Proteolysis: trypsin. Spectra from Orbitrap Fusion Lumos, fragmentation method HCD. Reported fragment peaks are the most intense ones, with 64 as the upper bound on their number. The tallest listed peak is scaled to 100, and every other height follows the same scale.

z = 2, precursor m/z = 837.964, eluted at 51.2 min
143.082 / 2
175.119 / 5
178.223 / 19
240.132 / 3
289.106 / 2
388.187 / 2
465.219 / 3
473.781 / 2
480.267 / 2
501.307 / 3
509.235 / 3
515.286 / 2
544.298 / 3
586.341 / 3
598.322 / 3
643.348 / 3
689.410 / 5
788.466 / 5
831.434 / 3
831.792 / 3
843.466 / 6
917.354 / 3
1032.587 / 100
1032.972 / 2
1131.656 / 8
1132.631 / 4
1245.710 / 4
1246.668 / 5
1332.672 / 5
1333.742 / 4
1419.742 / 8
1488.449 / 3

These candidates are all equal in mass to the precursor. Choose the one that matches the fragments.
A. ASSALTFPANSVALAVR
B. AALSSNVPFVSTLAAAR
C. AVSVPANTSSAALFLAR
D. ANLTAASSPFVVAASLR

Selected: B, AALSSNVPFVSTLAAAR.

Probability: 0.99
Ions assigned:
143.082,b2
175.119,y1
388.187,internal SSNV
501.307,y5
643.348,b7
788.466,y8
1032.587,y10
1131.656,y11
1245.710,y12
1419.742,y14